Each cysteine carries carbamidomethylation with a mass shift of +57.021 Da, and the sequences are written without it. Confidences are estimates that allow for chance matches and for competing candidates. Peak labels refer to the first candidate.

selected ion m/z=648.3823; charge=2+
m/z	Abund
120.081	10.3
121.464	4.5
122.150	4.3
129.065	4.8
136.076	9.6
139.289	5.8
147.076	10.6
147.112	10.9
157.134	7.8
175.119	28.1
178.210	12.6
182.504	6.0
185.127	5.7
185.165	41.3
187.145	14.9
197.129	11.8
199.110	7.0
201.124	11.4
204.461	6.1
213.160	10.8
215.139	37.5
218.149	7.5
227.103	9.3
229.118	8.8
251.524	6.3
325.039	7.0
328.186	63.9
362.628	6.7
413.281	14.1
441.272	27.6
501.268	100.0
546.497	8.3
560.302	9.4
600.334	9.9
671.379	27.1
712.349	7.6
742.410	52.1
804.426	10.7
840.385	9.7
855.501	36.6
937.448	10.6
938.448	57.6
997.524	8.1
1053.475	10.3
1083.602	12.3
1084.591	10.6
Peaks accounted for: 147.112 y1; 218.149 y2; 501.268 y5; 600.334 y6; 671.379 y7; 742.410 y8; 855.501 y9; 1083.602 y11; 213.160 b2; 328.186 b3; 441.272 b4; 201.124 y2-NH3; 185.165 a2; 157.134 IA-CO internal; 185.127 IA internal; 197.129 VP internal; 229.118 DI internal
Rank 1: LVDIIAAVPADAK
Probability correct: 0.99
Other candidates: n/a
Modifications: none
Formula: C59H102N14O18
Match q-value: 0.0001
Protein match: Elongator complex protein 3 (LOC113494549, A0A7E5VKB9)
Residues: 58-70
Protein's organism: Trichoplusia ni
Measured neutral mass: 1294.750 Da
Order taken from the database: L1-V2, P9-D11

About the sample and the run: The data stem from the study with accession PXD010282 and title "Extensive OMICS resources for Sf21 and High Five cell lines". Species in the dataset: Spodoptera frugiperda and Trichoplusia ni. Experimental condition: strain: High Five; material: cells; extract: tryptic peptides, high pH reversed-phase prefractionated; method: MaxQuant Andromeda peak list, HCD FTMS. The proteins had been digested by trypsin. Multiply charged fragments may be listed at their singly charged m/z, since the data were charge-deconvoluted.